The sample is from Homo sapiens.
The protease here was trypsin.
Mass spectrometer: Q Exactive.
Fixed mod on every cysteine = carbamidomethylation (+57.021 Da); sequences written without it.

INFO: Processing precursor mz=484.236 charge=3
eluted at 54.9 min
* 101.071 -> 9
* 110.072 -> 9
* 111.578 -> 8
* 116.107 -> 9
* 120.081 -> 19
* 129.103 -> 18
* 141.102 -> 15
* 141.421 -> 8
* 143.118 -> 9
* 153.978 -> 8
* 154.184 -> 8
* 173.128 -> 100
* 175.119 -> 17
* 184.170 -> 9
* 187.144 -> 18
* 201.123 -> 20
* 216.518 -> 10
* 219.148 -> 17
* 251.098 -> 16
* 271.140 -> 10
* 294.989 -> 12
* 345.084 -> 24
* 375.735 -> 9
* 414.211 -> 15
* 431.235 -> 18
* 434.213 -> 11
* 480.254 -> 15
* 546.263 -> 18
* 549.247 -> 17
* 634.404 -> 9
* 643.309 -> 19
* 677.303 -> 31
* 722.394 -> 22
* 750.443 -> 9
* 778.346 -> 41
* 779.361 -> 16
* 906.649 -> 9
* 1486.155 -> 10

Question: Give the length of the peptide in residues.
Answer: Residue count: 12.

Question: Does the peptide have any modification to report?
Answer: Yes, list a diglycine remnant of ubiquitin on K5.

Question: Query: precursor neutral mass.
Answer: The value is 1449.686 Da, the product of (m/z − 1.00728) and 3.

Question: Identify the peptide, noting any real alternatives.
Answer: SLETK[GG]TGADVCR [secure]

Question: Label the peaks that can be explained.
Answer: 175.119: y1, 434.213: y3, 549.247: y4, 677.303: y6, 778.346: y7, 201.123: b2, 173.128: a2

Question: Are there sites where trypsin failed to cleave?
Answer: Missed cleavages: none.